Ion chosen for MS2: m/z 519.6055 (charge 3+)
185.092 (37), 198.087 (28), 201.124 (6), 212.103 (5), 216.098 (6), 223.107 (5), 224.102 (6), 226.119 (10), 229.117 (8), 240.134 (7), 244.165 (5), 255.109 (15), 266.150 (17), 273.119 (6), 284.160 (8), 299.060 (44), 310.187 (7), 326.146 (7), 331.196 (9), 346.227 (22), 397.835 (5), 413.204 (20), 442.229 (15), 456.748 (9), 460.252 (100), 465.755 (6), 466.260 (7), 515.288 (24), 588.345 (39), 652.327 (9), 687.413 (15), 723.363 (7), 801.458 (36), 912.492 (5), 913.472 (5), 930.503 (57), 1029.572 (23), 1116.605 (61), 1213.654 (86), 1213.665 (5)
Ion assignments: 185.092 -> int PS, 198.087 -> b3-H2O, 201.124 -> int VE-CO, 216.098 -> b3, 226.119 -> int GAP, 229.117 -> int VE, 255.109 -> b4-H2O, 266.150 -> int PSV-H2O, 273.119 -> b4, 284.160 -> int PSV, 326.146 -> b5-H2O, 413.204 -> int PSVE, 442.229 -> int VENV, 456.748 -> y8-H2O^2, 460.252 -> y4, 465.755 -> y8^2, 515.288 -> y9^2, 588.345 -> y5, 687.413 -> y6, 801.458 -> y7, 912.492 -> y8-H2O, 913.472 -> y8-NH3, 930.503 -> y8, 1029.572 -> y9, 1116.605 -> y10, 1213.654 -> y11
Possible peptides:
1) GSAGAPSVENVKN[+0.9840]GIR | 95%
PTMs: deamidation on N13
Calculated monoisotopic mass: 1555.7954 Da
Share of listed intensity explained: 82%
Backbone bonds with an ion: 10 of 15
Protein match: Protein phosphatase 1A (PPM1A, P35813)
Residues: 87-102
Taxon: Homo sapiens
Observed mass: 1555.795 Da
Order taken from the database: G1-A3, N13-R16

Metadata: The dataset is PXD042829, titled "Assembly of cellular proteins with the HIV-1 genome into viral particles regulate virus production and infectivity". Organism: Homo sapiens. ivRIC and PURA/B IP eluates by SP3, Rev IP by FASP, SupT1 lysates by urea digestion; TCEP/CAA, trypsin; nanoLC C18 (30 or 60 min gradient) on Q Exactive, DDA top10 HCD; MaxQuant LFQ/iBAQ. The sample: strain: SupT1; material: Flag immunoprecipitate from cell lysate. Proteolysis was carried out with trypsin. MS used: Q Exactive. Fragment peaks have been charge-reduced to 1+ wherever their charge could be determined.